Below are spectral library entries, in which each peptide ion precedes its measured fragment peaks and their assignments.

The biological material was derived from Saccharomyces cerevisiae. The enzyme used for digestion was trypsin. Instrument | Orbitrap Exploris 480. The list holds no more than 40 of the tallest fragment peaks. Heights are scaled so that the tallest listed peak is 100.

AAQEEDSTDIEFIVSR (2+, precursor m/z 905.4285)
101.071 100 immonium Q
110.072 35
115.087 28 a2
120.081 47 immonium F
129.103 56
136.076 37
143.082 25 b2
147.113 30
175.119 34 y1
187.144 61
200.103 25
215.139 72
226.489 38
258.108 35
262.152 34 y2
271.140 30 b3
361.221 42 y3
616.853 39
621.372 35 y5
690.811 34
741.372 26
750.413 33 y6
775.861 26
833.380 53
841.891 30
863.489 32 y7
883.917 42
884.435 44
896.921 55 parent-NH3++
897.427 79 parent-NH3++ iso1
897.942 38
978.518 27 y8
1079.575 36 y9
1089.585 61
1166.593 37 y10
1226.523 37
1281.614 55 y11
1282.642 39
1410.675 28 y12
1539.715 27 y13
P(correct): 99%